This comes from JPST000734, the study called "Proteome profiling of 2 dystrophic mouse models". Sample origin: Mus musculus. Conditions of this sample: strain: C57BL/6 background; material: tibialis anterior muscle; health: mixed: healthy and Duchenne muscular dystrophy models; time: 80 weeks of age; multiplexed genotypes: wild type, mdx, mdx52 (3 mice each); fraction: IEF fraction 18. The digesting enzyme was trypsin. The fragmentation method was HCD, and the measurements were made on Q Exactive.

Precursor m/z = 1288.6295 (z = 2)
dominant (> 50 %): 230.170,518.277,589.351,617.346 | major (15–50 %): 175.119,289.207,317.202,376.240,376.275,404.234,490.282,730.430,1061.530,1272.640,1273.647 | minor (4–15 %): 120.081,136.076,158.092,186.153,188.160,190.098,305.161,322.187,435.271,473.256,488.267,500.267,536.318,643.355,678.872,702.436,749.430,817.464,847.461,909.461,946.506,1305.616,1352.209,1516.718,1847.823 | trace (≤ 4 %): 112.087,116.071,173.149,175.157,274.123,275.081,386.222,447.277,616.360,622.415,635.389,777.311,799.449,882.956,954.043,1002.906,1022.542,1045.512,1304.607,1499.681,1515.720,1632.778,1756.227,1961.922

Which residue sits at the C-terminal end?
That is arginine (R).

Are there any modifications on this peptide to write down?
Yes, this peptide has a TMT 6/10/11-plex tag on the N-terminus and carbamidomethylation on C14.

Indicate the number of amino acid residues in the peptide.
The peptide is 20 residues long.

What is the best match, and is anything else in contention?
(+229.16)-SSNVLSEDQDSYLC(+57.02)NVTLFR
ID confidence: 99%

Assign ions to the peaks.
* 112.087 = immonium R-NH3
* 120.081 = immonium F
* 136.076 = immonium Y
* 158.092 = y1-NH3
* 175.119 = y1
* 230.170 = whole tag
* 274.123 = LC(+57.02) internal
* 275.081 = C(+57.02)N internal
* 289.207 = a1
* 305.161 = y2-NH3
* 317.202 = b1
* 322.187 = y2
* 376.240 = a2
* 386.222 = b2-H2O
* 404.234 = b2
* 435.271 = y3
* 490.282 = a3
* 500.267 = b3-H2O
* 518.277 = b3
* 536.318 = y4
* 589.351 = a4
* 617.346 = b4
* 635.389 = y5
* 702.436 = a5
* 730.430 = b5
* 749.430 = y6
* 799.449 = b6-H2O
* 817.464 = b6
* 909.461 = y7
* 946.506 = b7
* 1022.542 = y8
* 1061.530 = b8
* 1272.640 = y10
* 1273.647 = y10 13C
* 1304.607 = b10
* 1305.616 = b10 13C
* 1515.720 = y12

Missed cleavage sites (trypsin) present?
No missed cleavages.